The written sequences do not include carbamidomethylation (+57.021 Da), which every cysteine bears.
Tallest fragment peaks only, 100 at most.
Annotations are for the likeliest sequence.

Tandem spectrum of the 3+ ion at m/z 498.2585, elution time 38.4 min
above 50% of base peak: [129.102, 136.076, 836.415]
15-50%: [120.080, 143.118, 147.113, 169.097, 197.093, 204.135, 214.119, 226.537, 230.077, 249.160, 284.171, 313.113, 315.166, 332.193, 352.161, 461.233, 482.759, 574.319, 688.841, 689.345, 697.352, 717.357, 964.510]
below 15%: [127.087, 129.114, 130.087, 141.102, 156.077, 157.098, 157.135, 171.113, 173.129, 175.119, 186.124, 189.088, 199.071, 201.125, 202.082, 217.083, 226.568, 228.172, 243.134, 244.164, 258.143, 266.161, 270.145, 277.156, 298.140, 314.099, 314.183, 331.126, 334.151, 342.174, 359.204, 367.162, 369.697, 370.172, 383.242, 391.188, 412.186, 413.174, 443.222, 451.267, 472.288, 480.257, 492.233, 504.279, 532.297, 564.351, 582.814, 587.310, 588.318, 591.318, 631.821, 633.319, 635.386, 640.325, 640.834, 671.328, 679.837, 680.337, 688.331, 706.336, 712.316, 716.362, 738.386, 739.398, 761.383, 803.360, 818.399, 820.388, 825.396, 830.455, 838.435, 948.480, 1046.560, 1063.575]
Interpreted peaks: 147.113 (y1); 204.135 (y2); 332.193 (y3); 461.233 (y4); 574.319 (y5); 689.345 (y6); 836.415 (y7); 964.510 (y8); 482.759 (y8++); 1063.575 (y9); 532.297 (y9++); 582.814 (y10++); 640.325 (y11++); 697.352 (y12++); 214.119 (b2); 129.102 (y1-H2O); 130.087 (y1-NH3); 314.183 (y3-H2O); 315.166 (y3-NH3); 443.222 (y4-H2O); 818.399 (y7-H2O); 1046.560 (y9-NH3); 631.821 (y11-NH3++); 688.841 (y12-NH3++); 197.093 (b2-NH3); 412.186 (b4-H2O); 186.124 (a2); 313.113 (int(NDT-H2O)); 331.126 (int(NDT)); 120.080 (immonium F)
Possible identities:
  VNDTVKFDLEQGK (prob. 99%)
Mods: none
Precursor error: -2.2 ppm
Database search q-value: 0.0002
Measured neutral mass: 1491.754 Da
Stretches of unproven order: none
Likely interfering peptide: GILGYTDEK (2+, m/z 498.26): 171.113 (b2); 492.233 (y4); 504.279 (b5); 712.316 (y6); 825.396 (y7)

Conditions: Sample species: Fomitopsis pinicola. For digestion, trypsin was used. The spectra were recorded on Orbitrap Exploris 480.